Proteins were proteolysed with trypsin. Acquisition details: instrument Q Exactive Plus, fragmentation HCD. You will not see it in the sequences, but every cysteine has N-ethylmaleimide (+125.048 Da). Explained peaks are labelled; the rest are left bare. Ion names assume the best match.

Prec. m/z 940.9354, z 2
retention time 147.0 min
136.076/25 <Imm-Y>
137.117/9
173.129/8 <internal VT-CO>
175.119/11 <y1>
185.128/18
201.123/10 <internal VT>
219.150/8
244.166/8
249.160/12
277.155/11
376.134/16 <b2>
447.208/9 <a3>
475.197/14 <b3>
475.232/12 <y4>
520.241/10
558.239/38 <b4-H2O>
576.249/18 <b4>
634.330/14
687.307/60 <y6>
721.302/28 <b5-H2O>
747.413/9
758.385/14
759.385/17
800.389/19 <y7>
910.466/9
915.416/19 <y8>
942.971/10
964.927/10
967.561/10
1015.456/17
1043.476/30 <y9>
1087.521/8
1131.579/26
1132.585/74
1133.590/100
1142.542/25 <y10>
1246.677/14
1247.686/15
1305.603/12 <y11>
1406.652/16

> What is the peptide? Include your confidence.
{"CFVTYVQDLPN[Deamidated]GNER": "very likely, 90%"}